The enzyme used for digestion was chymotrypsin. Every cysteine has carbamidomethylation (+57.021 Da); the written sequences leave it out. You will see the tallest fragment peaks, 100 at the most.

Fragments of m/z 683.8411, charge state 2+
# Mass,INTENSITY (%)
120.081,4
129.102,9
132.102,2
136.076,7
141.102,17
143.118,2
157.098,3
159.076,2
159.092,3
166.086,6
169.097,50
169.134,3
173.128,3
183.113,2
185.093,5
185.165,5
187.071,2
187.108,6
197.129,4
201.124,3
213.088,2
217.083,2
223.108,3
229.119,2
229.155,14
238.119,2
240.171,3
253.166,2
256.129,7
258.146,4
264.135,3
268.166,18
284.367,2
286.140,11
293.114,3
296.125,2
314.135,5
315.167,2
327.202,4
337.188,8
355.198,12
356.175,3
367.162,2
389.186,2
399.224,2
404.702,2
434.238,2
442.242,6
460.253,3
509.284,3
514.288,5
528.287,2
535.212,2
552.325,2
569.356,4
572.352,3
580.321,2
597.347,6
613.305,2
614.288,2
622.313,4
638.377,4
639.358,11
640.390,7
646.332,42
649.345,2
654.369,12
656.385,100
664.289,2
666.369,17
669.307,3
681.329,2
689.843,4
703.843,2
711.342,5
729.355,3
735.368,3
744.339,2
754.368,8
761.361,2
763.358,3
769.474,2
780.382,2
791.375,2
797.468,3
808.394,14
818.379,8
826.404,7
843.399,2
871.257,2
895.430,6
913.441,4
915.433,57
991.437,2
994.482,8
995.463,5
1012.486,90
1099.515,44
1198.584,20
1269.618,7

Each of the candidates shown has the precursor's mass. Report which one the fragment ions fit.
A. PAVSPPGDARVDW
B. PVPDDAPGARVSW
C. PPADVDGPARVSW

A, that is, PAVSPPGDARVDW. Match counts for b and y ions: 11 for A, 2 for B and 1 for C.

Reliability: 0.99
Fragment annotation: 1012.486 [y9]; 915.433 [y8]; 169.097 [b2]; 1099.515 [y10]; 646.332 [y5]; 1198.584 [y11]; 268.166 [b3]; 141.102 [a2]; 355.198 [b4]; 818.379 [y7]; 994.482 [y9-H2O]; 337.188 [b4-H2O]; 1269.618 [y12]; 442.242 [internal DARV]; 187.108 [internal VS]; 185.093 [internal SP]; 995.463 [y9-NH3]; 258.146 [internal AVS]; 327.202 [a4]; 157.098 [internal SP-CO]; 159.092 [imm. W]; 240.171 [a3]; 159.076 [internal DA-CO]; 761.361 [y6]; 187.071 [internal DA]; 367.162 [internal PPGD]; 434.238 [b5-H2O]; 744.339 [y6-NH3]